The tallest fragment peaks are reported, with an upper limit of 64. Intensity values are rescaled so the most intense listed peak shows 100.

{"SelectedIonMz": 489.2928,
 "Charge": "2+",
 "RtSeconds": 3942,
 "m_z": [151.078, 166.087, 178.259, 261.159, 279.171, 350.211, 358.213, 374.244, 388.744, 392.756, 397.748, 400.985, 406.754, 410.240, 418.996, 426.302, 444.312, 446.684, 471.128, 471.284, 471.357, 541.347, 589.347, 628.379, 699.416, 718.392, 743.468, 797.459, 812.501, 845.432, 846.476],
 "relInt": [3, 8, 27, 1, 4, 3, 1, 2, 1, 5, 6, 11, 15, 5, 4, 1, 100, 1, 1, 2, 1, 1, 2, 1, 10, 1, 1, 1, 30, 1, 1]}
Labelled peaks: 166.09: y1 +F | 279.17: y2 +L | 350.21: y3 +A | 541.35: b5 | 628.38: b6 +S | 699.42: b7 +A | 812.50: b8 +L | 406.75: b8++ | 261.16: y2-H2O | 397.75: b8-H2O++
Call: LRLSASALF [good, 95%]
Modified residues: none
Share of listed intensity explained: 31%
Bond coverage: 4 of 8
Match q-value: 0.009
Measured neutral mass: 976.571 Da
Stretches of unproven order: L1-A5

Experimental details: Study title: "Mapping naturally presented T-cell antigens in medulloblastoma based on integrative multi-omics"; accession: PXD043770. Origin (species): Homo sapiens. The sample: material: brain tumor tissue; clinical group: medulloblastoma; extract: HLA class I immunoprecipitation (W6/32). Take into account that no protease digestion was applied to these peptides. Instrument: Orbitrap Fusion Lumos; fragmentation: CID.